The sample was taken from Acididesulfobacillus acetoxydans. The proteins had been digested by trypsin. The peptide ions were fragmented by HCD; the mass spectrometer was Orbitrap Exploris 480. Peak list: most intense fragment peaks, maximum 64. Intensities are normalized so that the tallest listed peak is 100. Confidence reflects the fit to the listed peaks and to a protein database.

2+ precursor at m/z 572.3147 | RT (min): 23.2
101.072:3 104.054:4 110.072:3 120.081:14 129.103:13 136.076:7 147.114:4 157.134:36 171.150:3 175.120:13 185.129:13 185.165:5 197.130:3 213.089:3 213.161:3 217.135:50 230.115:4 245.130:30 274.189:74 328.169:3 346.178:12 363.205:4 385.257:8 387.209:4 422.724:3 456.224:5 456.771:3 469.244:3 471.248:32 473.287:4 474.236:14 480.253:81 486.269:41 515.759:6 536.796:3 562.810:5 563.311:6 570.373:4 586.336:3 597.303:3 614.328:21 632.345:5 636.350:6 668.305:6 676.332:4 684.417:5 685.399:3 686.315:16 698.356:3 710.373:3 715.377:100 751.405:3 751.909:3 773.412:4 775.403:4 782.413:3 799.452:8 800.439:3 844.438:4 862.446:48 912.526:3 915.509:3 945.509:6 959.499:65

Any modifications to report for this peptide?
No modifications to list.

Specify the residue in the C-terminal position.
R, that is, arginine.

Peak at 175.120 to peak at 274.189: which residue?
The gap equals 99.069 and corresponds to valine (V), which has a residue mass of 99.068.

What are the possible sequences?
ALPFTQPDVR, 99%

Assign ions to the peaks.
[(101.072, "Q immonium"), (120.081, "F immonium"), (157.134, "a2"), (175.120, "y1"), (185.129, "b2"), (213.089, "PD internal"), (217.135, "PF-28 internal"), (230.115, "TQ internal"), (245.130, "PF internal"), (274.189, "y2"), (328.169, "PFT-18 internal"), (346.178, "PFT internal"), (422.724, "y7-18^2+"), (469.244, "y4-17"), (471.248, "y8-18^2+"), (474.236, "PFTQ internal"), (480.253, "y8^2+"), (486.269, "y4"), (536.796, "y9^2+"), (563.311, "parent-18^2+"), (597.303, "y5-17"), (614.328, "y5"), (686.315, "PFTQPD internal"), (698.356, "y6-17"), (715.377, "y6"), (844.438, "y7-18"), (862.446, "y7"), (959.499, "y8")]

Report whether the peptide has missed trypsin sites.
No missed cleavages.

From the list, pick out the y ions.
y1, y2, y4, y5, y6, y7, y8 and y9.

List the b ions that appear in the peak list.
b2.

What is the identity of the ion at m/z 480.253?
The peak at m/z 480.253 belongs to y8^2+, i.e. the last 8 residues (PFTQPDVR), charge 2+.